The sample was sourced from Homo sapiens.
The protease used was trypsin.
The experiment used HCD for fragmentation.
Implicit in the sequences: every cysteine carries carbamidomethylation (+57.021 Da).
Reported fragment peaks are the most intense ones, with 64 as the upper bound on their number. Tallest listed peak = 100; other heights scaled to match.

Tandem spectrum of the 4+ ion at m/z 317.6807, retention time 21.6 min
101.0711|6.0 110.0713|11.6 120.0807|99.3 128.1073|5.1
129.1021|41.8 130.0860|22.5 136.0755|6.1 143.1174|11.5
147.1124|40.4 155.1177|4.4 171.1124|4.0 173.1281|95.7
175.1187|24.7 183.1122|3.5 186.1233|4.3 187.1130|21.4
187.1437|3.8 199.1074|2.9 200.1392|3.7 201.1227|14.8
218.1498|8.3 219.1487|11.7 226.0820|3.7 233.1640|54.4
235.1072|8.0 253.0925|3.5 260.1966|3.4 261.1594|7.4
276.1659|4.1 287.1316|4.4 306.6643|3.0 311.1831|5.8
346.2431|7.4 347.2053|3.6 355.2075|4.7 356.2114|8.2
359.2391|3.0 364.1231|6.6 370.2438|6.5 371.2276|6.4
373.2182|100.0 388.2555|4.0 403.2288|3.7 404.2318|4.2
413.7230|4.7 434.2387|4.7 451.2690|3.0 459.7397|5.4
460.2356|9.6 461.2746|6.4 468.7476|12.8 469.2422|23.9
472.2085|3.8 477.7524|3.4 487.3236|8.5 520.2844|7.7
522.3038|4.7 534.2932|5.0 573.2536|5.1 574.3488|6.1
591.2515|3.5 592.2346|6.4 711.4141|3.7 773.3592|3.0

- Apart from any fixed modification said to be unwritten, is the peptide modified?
  Nope.

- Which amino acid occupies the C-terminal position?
  Lysine, i.e. K.

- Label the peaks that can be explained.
  imm. Q at 101.07, imm. H at 110.07, y1-H2O at 129.10, y1-NH3 at 130.09, y1 at 147.11, a2 at 173.13, b2-H2O at 183.11, y2-H2O at 200.14, b2 at 201.12, y2 at 218.15, y3 at 346.24, y6-H2O++ at 347.21, y6++ at 356.21, y7++ at 413.72, y4 at 461.27, y8-H2O++ at 468.75, y8-NH3++ at 469.24, y8++ at 477.75, y9++ at 534.29, y5 at 574.35, y6 at 711.41

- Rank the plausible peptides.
  ISLQDHLDKAK - 99%

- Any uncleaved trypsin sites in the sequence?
  1 altogether: after K9.

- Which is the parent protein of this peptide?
  Hyaluronidase PH-20 (SPAM1, P38567), residues 118 to 128.

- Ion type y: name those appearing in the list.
  y1, y2, y3, y4, y5, y6, y7, y8 and y9.

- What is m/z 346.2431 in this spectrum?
  The peak at m/z 346.2431 comes from y3, that is, the last 3 residues (KAK), charge 1+.